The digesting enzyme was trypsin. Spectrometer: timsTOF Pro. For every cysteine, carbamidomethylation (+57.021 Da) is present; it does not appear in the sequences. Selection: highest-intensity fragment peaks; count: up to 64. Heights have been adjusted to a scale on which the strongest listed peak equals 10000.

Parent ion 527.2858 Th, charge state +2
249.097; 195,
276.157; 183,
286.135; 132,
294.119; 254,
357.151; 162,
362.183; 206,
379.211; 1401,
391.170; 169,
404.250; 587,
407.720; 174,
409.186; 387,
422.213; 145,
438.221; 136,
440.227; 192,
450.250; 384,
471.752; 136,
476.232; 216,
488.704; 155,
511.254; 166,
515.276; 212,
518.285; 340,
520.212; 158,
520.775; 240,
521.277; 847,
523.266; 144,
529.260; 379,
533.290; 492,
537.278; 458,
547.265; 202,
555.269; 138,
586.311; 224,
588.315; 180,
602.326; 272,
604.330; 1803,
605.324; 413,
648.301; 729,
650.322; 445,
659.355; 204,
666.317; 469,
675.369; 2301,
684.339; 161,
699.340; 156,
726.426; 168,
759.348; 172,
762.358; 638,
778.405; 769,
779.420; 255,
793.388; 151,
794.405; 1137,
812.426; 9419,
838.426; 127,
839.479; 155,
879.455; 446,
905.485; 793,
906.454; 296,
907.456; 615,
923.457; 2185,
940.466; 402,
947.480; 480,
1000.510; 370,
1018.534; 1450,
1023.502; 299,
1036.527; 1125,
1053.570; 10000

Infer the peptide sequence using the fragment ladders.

The precursor appears at m/z 527.2858 with charge 2+; its neutral mass is 1052.557 Da.

y ladder, starting at 19.018 for water plus a proton, read from the C-terminus:
y2 276.157: +257.139 = a gap that could be E + K, or R + T
y3 404.250: +128.093 = K
y4 533.290: +129.040 = E
y5 604.330: +71.040 = A
y6 675.369: +71.039 = A
y7 812.426: +137.057 = H
y8 940.466: +128.040 = Q
From the final y ion to the whole peptide (MH+): 113.10 = L/I

b series read N-terminus first; origin at a proton (1.007):
b ion 379.211: +378.204 = an unresolved gap
b ion 450.250: +71.039 = A
b ion 521.277: +71.027 = A
b ion 650.322: +129.045 = E
b ion 907.456: +257.134 = a gap that could be A + W, or E + K, or R + T
Final b -> MH+ less water: 128.10 = K

Across the two ladders, b 907.456 to the complement of y 276.157: 129.04 = E

The matched peptide is LQHAAEKEK, calculated mass 1052.561 Da. The mass differences alone cannot distinguish L from I.

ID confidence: 0.99
What each peak is: y2 276.16, b3-NH3 362.18, b3 379.21, y3 404.25, int HAAE 409.19, b4 450.25, y4-H2O 515.28, precursor-H2O++ 518.29, b5 521.28, y4 533.29, y5-H2O 586.31, y5 604.33, b6 650.32, y6 675.37, y7-H2O 794.41, y7 812.43, b8 907.46, y8-NH3 923.46, y8 940.47, precursor 1053.57